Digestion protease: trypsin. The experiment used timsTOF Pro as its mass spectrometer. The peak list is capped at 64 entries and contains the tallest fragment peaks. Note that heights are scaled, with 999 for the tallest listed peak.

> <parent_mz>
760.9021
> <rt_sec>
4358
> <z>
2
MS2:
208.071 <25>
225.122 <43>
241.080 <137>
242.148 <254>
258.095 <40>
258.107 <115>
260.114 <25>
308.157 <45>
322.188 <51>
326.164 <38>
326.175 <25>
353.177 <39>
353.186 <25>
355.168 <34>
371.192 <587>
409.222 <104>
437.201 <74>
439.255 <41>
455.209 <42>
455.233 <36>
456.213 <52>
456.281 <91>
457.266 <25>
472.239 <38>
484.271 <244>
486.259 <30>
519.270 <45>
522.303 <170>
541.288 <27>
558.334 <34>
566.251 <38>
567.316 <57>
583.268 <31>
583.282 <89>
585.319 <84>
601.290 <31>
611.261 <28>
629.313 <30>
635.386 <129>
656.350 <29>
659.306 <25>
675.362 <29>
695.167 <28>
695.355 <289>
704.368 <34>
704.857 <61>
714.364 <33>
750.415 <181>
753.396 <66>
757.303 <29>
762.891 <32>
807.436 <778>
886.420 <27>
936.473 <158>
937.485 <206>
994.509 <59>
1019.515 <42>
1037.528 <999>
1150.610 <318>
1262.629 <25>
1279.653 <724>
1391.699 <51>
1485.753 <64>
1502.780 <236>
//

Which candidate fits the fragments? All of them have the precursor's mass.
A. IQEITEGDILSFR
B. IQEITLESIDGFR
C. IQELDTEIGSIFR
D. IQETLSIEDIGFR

A = IQEITEGDILSFR. Matched b and y ions by option: 18 for A, 11 for B, 10 for C and 9 for D.

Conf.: secure, 99%
Annotated peaks:
225.122	b2-NH3
242.148	b2
258.107	int QE
322.188	y2
353.186	b3-H2O
371.192	b3
409.222	y3
456.281	a4
472.239	int QEIT
484.271	b4
519.270	y9 2+
522.303	y4
567.316	b5-H2O
585.319	b5
635.386	y5
695.355	y12-H2O 2+
704.368	y12 2+
714.364	b6
750.415	y6
807.436	y7
886.420	b8
936.473	y8
1019.515	y9-H2O
1037.528	y9
1150.610	y10
1262.629	y11-NH3
1279.653	y11